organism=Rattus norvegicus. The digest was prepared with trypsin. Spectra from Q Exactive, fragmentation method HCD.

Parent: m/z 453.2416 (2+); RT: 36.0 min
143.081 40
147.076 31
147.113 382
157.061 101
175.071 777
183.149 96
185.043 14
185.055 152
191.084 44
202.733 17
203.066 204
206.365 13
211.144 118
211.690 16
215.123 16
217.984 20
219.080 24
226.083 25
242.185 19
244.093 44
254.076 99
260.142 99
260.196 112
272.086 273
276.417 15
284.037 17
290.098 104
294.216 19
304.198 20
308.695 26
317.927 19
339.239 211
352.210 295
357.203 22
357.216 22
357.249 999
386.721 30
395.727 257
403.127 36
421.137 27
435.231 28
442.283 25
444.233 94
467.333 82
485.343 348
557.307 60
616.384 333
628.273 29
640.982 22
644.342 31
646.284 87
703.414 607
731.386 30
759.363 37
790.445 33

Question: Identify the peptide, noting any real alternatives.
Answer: DSSMKPLK (99%)

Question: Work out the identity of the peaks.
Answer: y3 = 357.249, a2 = 175.071, y6 = 703.414, y1 = 147.113, y4 = 485.343, y5 = 616.384, y6^2 = 352.210, b3-H2O = 272.086, y7^2 = 395.727, y3-H2O = 339.239, b2 = 203.066, b2-H2O = 185.055, int. PL = 211.144, y2 = 260.196, b3 = 290.098, int. MK = 260.142, int. PL-CO = 183.149, prec-H2O^2 = 444.233, b6 = 646.284, y4-H2O = 467.333, int. SM-CO = 191.084, b7 = 759.363, b4-H2O = 403.127, y7 = 790.445, y7-H2O^2 = 386.721, b6-H2O = 628.273, b4 = 421.137, y5^2 = 308.695, int. SM = 219.080, y2-H2O = 242.185

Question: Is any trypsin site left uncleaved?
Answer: None were missed.